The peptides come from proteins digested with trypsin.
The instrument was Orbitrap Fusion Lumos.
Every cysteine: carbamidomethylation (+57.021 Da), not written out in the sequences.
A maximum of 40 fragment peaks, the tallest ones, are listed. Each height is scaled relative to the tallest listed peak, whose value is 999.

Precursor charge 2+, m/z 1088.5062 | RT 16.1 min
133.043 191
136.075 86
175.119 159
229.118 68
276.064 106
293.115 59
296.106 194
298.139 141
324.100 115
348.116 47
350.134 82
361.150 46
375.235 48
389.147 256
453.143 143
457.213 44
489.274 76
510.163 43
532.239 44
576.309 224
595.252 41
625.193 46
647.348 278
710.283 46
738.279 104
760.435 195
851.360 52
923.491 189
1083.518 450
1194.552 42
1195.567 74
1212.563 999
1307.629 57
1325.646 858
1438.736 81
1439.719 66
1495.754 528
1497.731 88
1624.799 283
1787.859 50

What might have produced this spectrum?
- LDCYEGLIECYLASNSIR - confident

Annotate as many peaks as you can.
133.043	immonium C(cam)
136.075	immonium Y
175.119	y1
229.118	b2
276.064	int DC
293.115	int YE
296.106	int CY-CO
324.100	int CY
350.134	int YEG
361.150	a3
375.235	y3
389.147	b3
453.143	int CYE
489.274	y4
510.163	int CYEG
576.309	y5
647.348	y6
710.283	a6
738.279	b6
760.435	y7
851.360	b7
923.491	y8
1083.518	y9
1194.552	y10-H2O
1212.563	y10
1307.629	y11-H2O
1325.646	y11
1438.736	y12
1495.754	y13
1624.799	y14
1787.859	y15

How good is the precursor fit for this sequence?
Referenced to the computed m/z of 1088.5061, the error is +0.1 ppm.

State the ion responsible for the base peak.
m/z 1212.563, ion y10, the last 10 residues (ECYLASNSIR), charge 1+.